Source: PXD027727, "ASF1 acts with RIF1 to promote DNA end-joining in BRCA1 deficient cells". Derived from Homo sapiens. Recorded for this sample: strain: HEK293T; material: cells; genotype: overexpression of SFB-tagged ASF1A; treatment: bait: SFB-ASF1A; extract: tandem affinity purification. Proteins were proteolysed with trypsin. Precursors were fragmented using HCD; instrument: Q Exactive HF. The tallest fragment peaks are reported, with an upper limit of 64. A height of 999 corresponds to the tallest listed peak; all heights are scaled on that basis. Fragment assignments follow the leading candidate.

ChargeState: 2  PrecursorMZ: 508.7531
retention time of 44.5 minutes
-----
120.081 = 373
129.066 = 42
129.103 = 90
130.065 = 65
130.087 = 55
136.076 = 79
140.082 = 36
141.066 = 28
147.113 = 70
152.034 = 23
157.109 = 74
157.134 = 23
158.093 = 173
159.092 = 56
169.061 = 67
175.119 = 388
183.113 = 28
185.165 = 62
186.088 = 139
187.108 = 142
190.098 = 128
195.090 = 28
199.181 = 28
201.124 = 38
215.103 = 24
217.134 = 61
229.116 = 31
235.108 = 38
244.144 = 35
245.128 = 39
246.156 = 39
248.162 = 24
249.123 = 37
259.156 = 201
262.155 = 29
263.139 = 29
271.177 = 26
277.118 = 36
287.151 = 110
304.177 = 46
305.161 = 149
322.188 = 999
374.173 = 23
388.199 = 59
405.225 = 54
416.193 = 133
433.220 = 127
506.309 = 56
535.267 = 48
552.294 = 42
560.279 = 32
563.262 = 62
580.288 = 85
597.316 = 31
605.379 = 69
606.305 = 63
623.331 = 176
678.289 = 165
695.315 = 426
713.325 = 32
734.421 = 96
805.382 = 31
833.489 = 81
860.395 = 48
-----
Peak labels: 175.119 y1 +R, 322.188 y2 +F, 713.325 y5 +EFD, 860.395 y6 +F, 304.177 b2 +RF, 433.220 b3 +E, 580.288 b4 +F, 695.315 b5 +D, 157.109 y1-H2O, 158.093 y1-NH3, 305.161 y2-NH3, 287.151 b2-NH3, 416.193 b3-NH3, 563.262 b4-NH3, 678.289 b5-NH3, 405.225 a3, 552.294 a4, 249.123 internal FE-CO, 277.118 internal FE, 120.081 F immonium
Assignment: RFEFDFR [99%]
Modified residues: none | Elemental formula: C48H65N13O12 | Mass error: +4.0 ppm | Share of listed intensity explained: 58% | Bond coverage: 6 of 6 | Species: Homo sapiens | Measured neutral mass: 1015.492 Da | Order not shown by the fragments: none